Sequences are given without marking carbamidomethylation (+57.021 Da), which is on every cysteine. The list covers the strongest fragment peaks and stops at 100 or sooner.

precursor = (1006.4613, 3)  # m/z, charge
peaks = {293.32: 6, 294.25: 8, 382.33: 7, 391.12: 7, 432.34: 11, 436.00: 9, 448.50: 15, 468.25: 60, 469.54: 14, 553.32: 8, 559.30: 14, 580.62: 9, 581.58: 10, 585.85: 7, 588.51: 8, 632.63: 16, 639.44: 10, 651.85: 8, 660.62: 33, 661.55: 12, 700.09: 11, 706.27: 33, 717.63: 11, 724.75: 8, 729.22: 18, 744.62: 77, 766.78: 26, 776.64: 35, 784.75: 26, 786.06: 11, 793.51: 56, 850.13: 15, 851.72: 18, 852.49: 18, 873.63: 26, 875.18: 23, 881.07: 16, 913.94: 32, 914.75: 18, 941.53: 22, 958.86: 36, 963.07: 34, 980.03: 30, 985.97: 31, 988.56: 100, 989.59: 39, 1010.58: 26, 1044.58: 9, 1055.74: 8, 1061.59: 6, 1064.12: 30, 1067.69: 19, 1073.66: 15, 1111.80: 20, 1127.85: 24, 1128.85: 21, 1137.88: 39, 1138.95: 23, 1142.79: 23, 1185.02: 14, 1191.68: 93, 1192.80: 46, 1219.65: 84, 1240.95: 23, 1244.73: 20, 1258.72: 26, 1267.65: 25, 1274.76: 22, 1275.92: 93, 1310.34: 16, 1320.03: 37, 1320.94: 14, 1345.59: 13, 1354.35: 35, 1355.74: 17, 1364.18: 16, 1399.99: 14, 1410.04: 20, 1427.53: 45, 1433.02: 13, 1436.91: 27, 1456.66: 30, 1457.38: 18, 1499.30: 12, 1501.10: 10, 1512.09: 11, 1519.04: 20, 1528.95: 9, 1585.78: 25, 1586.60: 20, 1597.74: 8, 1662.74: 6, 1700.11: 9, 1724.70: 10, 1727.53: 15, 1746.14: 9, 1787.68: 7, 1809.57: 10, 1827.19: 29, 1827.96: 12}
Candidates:
* (+26)-LLDRNQDETEDTELQGM(ox)NEYLSSFK | 70%
Neutral mass: 3016.362 Da
Annotated peaks: y2 = 294.25; y4 = 468.25; y5 = 581.58; y6 = 744.62; y7 = 873.63; y10 = 1191.68; y11(2+) = 660.62; y12 = 1433.02; y14 = 1662.74; b6 = 766.78; b8 = 1010.58; b9 = 1111.80; b11 = 1355.74; b12 = 1456.66; b12(2+) = 729.22; b13 = 1585.78; b13(2+) = 793.51; b14(2+) = 850.13; b15 = 1827.19; b15(2+) = 913.94; b19(2+) = 1137.88; b21(2+) = 1275.92; b13-18(2+) = 784.75; b18-18(2+) = 1064.12; b22-18(2+) = 1310.34; b24-18(2+) = 1427.53; y10 13C = 1192.80; b13 13C = 1586.60

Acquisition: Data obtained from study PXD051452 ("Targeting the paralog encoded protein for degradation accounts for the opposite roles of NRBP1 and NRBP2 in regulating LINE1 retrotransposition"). This one is from Homo sapiens. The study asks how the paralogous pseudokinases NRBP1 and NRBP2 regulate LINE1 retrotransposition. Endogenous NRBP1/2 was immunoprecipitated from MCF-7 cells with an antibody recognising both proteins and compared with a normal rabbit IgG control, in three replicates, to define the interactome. Experimental condition: strain: MCF-7; material: cells; extract: immunoprecipitate, in-gel trypsin digest. Digestion enzyme: trypsin. Low-resolution MS/MS; allow 0.5 m/z on fragment masses.